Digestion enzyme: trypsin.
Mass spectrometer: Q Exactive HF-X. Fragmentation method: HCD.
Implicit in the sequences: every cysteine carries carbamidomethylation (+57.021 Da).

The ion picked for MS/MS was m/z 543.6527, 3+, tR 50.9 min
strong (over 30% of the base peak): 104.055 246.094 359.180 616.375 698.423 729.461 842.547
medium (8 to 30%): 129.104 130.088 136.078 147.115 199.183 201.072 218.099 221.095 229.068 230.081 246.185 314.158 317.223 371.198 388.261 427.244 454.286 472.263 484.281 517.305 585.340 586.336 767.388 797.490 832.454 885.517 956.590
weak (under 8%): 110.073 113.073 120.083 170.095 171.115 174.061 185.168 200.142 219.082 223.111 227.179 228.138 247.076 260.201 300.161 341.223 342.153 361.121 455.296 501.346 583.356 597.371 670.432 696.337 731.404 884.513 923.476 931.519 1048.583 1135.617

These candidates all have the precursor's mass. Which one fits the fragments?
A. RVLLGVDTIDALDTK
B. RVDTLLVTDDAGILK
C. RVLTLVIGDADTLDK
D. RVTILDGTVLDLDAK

Candidate B: RVDTLLVTDDAGILK.

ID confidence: very high, 98%
What each peak is:
- y1-H2O, 129.104
- y1-NH3, 130.088
- y1, 147.115
- y2, 260.201
- b4, 472.263
- y5, 501.346
- b5, 585.340
- y6, 616.375
- a6, 670.432
- b6, 698.423
- y7, 731.404
- b7, 797.490
- y8, 832.454
- y9, 931.519
Further peaks fit a co-eluting peptide: MNLLVEAAVK, 2+, precursor 544.32. Ions: b2 246.094, y2 246.185, y3 317.223, b3 359.180, y4 388.261, y5 517.305, y7 729.461, y8 842.547, y9 956.590